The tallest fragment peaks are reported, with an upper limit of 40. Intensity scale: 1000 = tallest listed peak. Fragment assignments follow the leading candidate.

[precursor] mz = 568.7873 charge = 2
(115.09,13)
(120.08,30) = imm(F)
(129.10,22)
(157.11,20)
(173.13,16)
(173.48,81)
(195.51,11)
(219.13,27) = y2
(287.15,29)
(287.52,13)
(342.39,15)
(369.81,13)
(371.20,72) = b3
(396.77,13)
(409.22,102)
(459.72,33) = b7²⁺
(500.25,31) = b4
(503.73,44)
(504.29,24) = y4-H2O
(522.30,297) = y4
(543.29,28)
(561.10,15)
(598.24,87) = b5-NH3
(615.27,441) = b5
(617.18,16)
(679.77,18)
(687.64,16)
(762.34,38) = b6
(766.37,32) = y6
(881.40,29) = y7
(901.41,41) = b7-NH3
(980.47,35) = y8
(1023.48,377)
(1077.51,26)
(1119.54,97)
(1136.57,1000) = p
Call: RVDEDFRSI - confident
Modified residues: none
Calculated mass: 1135.5622 Da
Error: -1.9 ppm
Explained intensity: 69%
Bonds covered: 7 of 8
Neutral mass: 1135.560 Da
Order taken from the database: S8-I9

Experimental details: Source organism: Homo sapiens. Sample details: run type: fraction series; strain: SK-N-MC expressing HLA-A*02:01; material: cells; health: Ewing sarcoma; treatment: untreated; extract: HLA class I peptides (bb7.2 immunoprecipitation); fraction: 6. Measurement was carried out with no protease digestion. Mass spectrometer used: Orbitrap Fusion.